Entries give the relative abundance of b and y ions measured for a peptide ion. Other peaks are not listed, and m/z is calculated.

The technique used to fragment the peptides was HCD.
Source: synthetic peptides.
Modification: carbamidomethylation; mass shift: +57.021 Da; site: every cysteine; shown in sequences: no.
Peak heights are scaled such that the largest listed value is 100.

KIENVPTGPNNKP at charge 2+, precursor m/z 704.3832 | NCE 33
116.071 12 y1
242.186 12 b2
244.166 14 y2
371.229 21 b3
584.340 100 b5
626.326 16 y6
782.441 11 b7
824.426 96 y8
839.462 16 b8
923.495 16 y9
1037.537 7 y10
1050.558 12 b10
1164.601 14 b11
1166.580 18 y11
1279.664 7 y12

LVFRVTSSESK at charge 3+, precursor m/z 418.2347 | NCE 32
147.113 24 y1
213.160 12 b2
234.145 71 y2
363.187 2 y3
447.238 3 y8++
450.219 5 y4
516.329 3 b4
520.772 100 y9++
537.251 7 y5
570.306 60 y10++
638.299 7 y6
737.368 8 y7

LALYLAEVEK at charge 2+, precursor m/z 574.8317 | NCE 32
147.113 9 y1
185.128 94 b2
276.155 12 y2
298.213 34 b3
344.697 1 y6++
375.224 20 y3
426.229 3 y7++
461.276 12 b4
482.771 2 y8++
504.266 17 y4
574.360 4 b5
575.304 65 y5
688.388 95 y6
851.451 100 y7
964.535 73 y8
1035.572 30 y9

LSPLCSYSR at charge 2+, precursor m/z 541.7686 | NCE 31
175.119 2 y1
201.123 9 b2
262.151 2 y2
336.642 2 y5++
393.184 2 y6++
425.214 3 y3
441.711 100 y7++
485.227 8 y8++
512.246 15 y4
672.277 63 y5
785.361 27 y6
882.414 44 y7
969.446 6 y8